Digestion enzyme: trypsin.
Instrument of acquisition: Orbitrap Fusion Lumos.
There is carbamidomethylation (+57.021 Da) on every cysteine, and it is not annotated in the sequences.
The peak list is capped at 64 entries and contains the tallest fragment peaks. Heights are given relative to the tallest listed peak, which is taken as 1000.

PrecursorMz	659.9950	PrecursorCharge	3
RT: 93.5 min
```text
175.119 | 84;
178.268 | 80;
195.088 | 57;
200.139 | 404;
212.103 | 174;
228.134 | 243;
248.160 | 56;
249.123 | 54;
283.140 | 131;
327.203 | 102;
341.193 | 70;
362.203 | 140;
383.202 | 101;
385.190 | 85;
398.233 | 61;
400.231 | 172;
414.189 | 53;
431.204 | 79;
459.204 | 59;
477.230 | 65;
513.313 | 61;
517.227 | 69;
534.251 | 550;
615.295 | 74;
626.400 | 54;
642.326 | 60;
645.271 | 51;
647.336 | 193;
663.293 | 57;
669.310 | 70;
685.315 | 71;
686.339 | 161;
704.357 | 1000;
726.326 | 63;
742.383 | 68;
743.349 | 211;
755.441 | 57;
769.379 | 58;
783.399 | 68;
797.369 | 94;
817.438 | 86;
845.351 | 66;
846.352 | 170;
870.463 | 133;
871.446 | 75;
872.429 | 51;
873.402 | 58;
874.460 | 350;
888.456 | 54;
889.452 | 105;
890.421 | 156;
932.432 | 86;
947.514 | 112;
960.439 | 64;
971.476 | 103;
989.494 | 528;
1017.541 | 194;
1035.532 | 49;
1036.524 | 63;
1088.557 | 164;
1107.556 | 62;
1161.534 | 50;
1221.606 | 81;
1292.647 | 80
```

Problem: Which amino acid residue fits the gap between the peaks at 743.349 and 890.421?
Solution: Observed difference: 147.072. Matching residue: phenylalanine (F). Residue mass: 147.068.

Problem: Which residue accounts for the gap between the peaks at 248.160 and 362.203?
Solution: Gap 114.043: asparagine (N), residue mass 114.043.

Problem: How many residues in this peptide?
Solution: 20 residues long.

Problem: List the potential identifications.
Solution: NIVACGAGFVDGLGLGDNTK
How sure: firm

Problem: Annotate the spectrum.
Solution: y7 = 704.357, y5 = 534.251, b10 = 989.494, a2 = 200.139, y9 = 874.460, b2 = 228.134, b8 = 743.349, y6 = 647.336, y11 = 1088.557, b9 = 890.421, y3 = 362.203, b10-H2O = 971.476, b3 = 327.203, y8 = 817.438, y13 = 1292.647, b6 = 615.295, y5-NH3 = 517.227, y4 = 477.230, b8-NH3 = 726.326, y2 = 248.160, b12 = 1161.534

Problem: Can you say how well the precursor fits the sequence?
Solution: m/z calculated: 659.9948. Resulting error: +0.3 ppm.

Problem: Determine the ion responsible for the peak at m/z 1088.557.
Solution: The ion y11 gives the peak at m/z 1088.557; it corresponds to the last 11 residues (VDGLGLGDNTK), charge 1+.

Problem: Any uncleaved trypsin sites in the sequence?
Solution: Missed cleavages: none.

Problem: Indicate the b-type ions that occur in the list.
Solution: b2, b3, b6, b8, b9, b10 and b12.